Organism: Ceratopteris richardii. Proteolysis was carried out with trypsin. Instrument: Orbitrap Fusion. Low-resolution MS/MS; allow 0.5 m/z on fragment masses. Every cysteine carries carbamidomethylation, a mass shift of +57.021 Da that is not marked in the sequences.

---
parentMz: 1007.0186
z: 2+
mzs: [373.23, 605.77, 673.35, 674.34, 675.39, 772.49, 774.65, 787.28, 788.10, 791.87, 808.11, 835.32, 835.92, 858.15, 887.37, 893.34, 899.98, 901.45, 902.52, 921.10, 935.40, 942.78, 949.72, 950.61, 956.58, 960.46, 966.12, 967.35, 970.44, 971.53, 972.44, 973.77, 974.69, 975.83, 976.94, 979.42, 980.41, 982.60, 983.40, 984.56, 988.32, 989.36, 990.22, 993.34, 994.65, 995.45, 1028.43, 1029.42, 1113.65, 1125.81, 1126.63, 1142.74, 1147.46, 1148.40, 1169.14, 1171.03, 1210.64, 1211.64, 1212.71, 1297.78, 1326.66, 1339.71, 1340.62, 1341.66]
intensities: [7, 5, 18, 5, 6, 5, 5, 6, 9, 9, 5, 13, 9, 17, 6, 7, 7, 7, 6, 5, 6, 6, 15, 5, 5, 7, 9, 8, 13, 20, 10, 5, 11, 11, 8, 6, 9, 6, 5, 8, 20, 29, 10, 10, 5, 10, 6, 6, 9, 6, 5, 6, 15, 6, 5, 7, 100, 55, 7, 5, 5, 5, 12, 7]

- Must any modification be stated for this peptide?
  None.

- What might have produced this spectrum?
  DIDSPFKPPEVDGINITR
Probability correct: 99%

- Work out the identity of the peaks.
  y11++ = 605.77; y6 = 673.35; y6 isotope = 674.34; b6 = 675.39; y14++ = 791.87; y15++ = 835.32; y8 = 887.37; y17++ = 949.72; b9-H2O = 979.42; b9-NH3 = 980.41; y10 = 1113.65; y11 = 1210.64; y11 isotope = 1211.64; b12 = 1340.62; b12 isotope = 1341.66

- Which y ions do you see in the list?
  y6, y8, y10, y11, y14, y15 and y17.

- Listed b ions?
  b6 and b12.